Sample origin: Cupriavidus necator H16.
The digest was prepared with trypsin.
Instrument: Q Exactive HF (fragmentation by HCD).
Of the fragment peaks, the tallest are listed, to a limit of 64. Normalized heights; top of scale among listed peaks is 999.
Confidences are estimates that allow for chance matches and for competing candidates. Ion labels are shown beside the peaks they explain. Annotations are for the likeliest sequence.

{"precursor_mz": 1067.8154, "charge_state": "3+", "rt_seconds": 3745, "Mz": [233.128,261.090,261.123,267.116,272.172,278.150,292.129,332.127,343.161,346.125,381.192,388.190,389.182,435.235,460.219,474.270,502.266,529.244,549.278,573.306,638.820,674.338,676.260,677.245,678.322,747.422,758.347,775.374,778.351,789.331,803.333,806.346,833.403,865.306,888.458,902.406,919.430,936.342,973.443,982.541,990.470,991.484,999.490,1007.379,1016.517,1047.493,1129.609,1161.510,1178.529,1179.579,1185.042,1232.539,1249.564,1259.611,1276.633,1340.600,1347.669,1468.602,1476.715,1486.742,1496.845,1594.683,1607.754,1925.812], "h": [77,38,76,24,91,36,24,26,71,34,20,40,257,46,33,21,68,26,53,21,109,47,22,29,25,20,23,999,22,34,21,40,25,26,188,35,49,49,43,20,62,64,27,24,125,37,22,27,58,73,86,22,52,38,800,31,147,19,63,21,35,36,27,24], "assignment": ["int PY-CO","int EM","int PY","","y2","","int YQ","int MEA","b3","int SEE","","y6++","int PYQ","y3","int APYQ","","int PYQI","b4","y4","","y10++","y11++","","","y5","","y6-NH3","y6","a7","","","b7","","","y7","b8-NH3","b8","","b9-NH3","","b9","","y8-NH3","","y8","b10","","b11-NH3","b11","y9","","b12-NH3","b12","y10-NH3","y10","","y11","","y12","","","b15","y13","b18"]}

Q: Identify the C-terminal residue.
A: Arginine [R].

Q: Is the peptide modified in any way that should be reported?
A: No modifications to list.

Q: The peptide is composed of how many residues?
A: It contains 28 residues.

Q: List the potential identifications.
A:
- VNEWGGYLAGMASEEMEAPYQIPENYPR, 99%

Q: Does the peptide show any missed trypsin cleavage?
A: No site was missed.

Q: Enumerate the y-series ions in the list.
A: y2, y3, y4, y5, y6, y7, y8, y9, y10, y11, y12 and y13.

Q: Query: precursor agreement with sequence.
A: The calculated m/z equals 1067.8146; accordingly, the error equals +0.8 ppm.